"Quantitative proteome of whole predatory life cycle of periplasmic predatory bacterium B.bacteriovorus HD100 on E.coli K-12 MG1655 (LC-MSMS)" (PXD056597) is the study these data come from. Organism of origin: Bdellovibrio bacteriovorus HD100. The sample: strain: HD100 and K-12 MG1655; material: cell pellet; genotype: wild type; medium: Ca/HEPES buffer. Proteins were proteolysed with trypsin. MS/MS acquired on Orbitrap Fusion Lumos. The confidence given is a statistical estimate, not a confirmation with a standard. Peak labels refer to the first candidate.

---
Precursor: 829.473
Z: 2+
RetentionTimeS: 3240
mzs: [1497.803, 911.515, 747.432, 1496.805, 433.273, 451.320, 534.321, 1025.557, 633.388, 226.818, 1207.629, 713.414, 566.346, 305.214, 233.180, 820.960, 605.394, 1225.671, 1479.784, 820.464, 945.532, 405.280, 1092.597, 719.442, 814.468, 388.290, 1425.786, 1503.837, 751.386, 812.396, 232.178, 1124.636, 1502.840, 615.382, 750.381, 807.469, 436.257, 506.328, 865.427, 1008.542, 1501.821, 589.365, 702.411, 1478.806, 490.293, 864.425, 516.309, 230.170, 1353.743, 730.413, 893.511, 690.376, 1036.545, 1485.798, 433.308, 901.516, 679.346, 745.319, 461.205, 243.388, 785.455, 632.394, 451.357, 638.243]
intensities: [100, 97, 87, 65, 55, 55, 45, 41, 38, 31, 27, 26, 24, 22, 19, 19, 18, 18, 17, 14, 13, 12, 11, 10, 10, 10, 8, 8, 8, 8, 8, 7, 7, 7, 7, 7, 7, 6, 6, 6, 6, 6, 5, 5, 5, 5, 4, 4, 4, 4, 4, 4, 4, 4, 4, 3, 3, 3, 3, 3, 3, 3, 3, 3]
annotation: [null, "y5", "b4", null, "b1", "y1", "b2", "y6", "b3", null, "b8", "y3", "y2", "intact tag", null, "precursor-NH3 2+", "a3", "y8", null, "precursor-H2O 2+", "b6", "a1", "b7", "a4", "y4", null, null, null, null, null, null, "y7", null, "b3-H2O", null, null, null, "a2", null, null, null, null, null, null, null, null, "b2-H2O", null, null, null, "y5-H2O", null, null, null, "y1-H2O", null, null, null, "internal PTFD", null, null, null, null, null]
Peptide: (tmtpro)-QTVNPTFDK(tmtpro) 0.99
Modifications: a TMTpro tag on the N-terminus and a TMTpro tag on K9
Molecular formula: C62[13C]14H122N14[15N]4O22
Calculated monoisotopic mass: 1656.9332 Da
Matched intensity: 63%
Bond coverage: 8 of 8
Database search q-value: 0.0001
Protein: Uncharacterized protein (Bd3062, Q6MIT6)
Organism: Bdellovibrio bacteriovorus
Neutral mass: 1656.931 Da